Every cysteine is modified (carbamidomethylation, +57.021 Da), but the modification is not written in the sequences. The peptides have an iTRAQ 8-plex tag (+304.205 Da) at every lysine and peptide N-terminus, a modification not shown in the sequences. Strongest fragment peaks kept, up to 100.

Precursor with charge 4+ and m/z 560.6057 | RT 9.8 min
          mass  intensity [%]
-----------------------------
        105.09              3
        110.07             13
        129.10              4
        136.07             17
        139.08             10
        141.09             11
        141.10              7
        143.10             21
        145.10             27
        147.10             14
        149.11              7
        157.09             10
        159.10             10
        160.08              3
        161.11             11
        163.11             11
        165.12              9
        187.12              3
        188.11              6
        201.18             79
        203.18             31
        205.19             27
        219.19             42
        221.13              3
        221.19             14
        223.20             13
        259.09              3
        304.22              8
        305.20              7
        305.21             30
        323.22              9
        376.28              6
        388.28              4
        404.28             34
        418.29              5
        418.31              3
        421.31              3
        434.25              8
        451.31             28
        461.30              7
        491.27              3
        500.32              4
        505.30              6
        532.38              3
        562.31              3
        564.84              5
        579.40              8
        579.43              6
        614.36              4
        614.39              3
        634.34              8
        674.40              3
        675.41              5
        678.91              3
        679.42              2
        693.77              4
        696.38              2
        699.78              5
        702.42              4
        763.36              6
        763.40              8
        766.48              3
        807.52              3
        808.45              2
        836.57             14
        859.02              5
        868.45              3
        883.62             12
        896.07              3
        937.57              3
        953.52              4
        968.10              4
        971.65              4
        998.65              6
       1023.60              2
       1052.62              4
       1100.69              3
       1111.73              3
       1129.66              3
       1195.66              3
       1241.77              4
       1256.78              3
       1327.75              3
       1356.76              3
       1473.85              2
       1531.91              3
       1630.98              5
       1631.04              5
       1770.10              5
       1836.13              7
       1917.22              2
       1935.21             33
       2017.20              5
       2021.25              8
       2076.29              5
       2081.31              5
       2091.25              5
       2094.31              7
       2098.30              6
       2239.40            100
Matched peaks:
ion	m/z
y1+ +K	451.31
y2+ +K	883.62
y3+ +D	998.65
y4+ +L	1111.73
y6++ +YE	702.42
y7+ +K	1836.13
b1+ +V	404.28
b2+ +K	836.57
b3++ +Y	500.32
b4++ +E	564.84
b5+ +L	1241.77
b6++ +D	678.91
a1+	376.28
a3+	971.65
prec+	2239.40
immonium Y	136.07
Best hit: VKYELDKK [99%]
Mods: only the fixed ones
Chemical formula: C75[13C]28H175N23[15N]4O26
Precursor error: -3.8 ppm
Share of listed intensity explained: 26%
Bonds covered: 7 of 7
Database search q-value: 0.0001
Precursor neutral mass: 2238.394 Da
Order taken from the database: none

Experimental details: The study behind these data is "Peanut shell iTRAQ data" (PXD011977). Organism(s): Arachis hypogaea. Sample conditions: run type: fraction series; material: shell; extract: high-pH reversed-phase peptide fraction; itraq channels: mixed treatment conditions. Peptides were generated by digestion with trypsin. These spectra were measured on TripleTOF 5600.